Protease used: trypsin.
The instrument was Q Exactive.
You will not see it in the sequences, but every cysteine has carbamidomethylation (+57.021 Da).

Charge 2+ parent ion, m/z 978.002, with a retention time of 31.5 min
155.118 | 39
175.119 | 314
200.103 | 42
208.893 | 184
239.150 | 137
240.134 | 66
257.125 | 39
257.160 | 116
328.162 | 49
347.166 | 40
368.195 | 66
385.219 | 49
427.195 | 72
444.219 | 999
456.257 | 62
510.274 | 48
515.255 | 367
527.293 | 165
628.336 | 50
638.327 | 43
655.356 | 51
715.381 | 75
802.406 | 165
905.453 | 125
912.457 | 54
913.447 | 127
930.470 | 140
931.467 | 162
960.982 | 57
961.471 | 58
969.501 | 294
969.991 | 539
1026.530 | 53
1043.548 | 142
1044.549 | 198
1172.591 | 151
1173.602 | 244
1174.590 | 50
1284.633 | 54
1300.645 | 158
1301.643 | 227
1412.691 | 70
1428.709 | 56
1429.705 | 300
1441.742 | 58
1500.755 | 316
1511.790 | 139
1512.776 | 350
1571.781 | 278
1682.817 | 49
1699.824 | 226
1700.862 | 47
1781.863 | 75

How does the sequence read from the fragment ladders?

The neutral mass calculated from the precursor m/z 978.002 and charge 2+ is 1953.989 Da.

For the y series, read from the C-terminus and start from water plus a proton (19.018):
y1 175.119: +156.101 = R
y3 347.166: +172.047 = a gap that fits D + G (order open)
y4 444.219: +97.053 = P
y5 515.255: +71.036 = A
y6 628.336: +113.081 = L/I
y7 715.381: +87.045 = S
y8 802.406: +87.025 = S
y9 930.470: +128.064 = Q
y10 1043.548: +113.078 = L/I
y11 1172.591: +129.043 = E
y12 1300.645: +128.054 = Q
y13 1428.709: +128.064 = Q
End of the y ladder to MH+: 526.29 = an unassigned stretch

Reading the b ions from the N-terminus, with a proton (1.007) as the start:
b2 257.160: +256.153 = a gap that fits K + Q (order open)
b3 385.219: +128.059 = Q
b4 456.257: +71.038 = A
b5 527.293: +71.036 = A
b6 655.356: +128.063 = Q
b8 912.457: +257.101 = a gap that fits A + W, or C(+57.02) + P, or E + Q (order open)
b 1511.790: +599.333 = an unassigned stretch

Partial sequence: <256.153>QAAQQELQSSLAP<172.047>R. Any L could be I.

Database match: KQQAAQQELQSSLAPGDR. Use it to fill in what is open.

256.153 Da is KQ, whose residues add up to 256.154.
172.047 Da is GD, whose residues add up to 172.048.
Calculated mass 1953.987 Da; observed 1953.989 Da.

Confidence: near certain
Ions assigned: y1 175.119; int(QA) 200.103; b2-18 239.150; b2-17 240.134; int(QQ) 257.125; b2 257.160; int(QQA) 328.162; y3 347.166; b3-17 368.195; b3 385.219; y4-17 427.195; y4 444.219; b4 456.257; b5-17 510.274; y5 515.255; b5 527.293; y6 628.336; b6-17 638.327; b6 655.356; y7 715.381; y8 802.406; y17-17^2 905.453; b8 912.457; y9-17 913.447; y9 930.470; y9 M+1 931.467; parent-17^2 969.501; y10-17 1026.530; y10 1043.548; y11 1172.591; y12 1300.645; y12 M+1 1301.643; y13 1428.709; b14 1511.790